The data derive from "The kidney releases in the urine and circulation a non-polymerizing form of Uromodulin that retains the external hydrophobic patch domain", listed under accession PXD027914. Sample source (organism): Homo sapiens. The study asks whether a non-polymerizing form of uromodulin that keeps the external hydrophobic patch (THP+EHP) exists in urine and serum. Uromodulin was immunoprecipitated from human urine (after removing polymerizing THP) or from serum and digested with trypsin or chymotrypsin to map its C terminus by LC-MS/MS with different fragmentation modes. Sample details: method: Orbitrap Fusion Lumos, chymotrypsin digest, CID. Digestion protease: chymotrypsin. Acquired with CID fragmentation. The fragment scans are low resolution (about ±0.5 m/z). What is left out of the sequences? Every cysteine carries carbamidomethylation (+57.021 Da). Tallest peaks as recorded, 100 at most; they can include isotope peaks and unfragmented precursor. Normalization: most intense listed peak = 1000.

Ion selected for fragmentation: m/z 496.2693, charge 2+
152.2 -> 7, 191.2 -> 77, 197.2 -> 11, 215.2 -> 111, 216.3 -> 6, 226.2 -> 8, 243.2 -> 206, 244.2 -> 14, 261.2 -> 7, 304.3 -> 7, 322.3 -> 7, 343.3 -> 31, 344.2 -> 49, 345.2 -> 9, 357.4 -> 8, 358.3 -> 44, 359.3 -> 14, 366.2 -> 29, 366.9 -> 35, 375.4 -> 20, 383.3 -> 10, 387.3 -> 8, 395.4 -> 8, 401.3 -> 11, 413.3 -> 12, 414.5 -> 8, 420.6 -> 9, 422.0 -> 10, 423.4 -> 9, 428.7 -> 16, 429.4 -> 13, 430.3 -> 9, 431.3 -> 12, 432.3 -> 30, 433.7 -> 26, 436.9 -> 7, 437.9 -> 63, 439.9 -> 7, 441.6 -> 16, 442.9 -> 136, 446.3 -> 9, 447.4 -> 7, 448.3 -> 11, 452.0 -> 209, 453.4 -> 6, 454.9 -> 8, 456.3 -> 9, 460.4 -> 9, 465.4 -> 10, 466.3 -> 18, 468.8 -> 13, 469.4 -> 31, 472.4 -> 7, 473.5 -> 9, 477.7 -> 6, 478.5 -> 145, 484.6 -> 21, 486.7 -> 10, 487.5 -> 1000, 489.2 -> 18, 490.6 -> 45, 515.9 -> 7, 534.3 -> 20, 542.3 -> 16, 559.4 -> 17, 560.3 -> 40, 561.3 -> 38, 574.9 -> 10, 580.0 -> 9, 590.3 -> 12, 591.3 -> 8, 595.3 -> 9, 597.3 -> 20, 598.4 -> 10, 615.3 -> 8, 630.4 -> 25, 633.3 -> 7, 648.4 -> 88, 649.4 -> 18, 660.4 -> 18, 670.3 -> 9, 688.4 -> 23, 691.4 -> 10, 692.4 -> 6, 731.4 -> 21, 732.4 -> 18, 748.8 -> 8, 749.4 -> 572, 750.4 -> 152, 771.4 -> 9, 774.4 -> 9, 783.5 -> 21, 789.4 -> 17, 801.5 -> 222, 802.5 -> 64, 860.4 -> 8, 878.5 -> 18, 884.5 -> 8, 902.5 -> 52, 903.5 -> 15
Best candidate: LETSEKITA
Probability correct: 99%
Elemental formula: C42H74N10O17
Calculated mass: 990.5233 Da
Precursor error: +0.7 ppm
Matched intensity: 72%
Cleavages seen: 6 of 8
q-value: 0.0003
From protein: Pro-epidermal growth factor (EGF, P01133)
Taxon: Homo sapiens
Measured neutral mass: 990.524 Da
Peptide ends: one end was not made by the enzyme
Annotated peaks:
- 191.2: y2+
- 432.3: y4+
- 648.4: y6+
- 749.4: y7+
- 243.2: b2+
- 344.2: b3+
- 560.3: b5+
- 688.4: b6+
- 801.5: b7+
- 902.5: b8+
- 452.0: b8++
- 630.4: y6-H2O+
- 731.4: y7-H2O+
- 366.2: y7-H2O++
- 783.5: b7-H2O+
- 442.9: b8-H2O++
- 215.2: a2+
- 487.5: parent-H2O++
- 649.4: y6+ iso1
- 750.4: y7+ iso1
- 802.5: b7+ iso1
- 903.5: b8+ iso1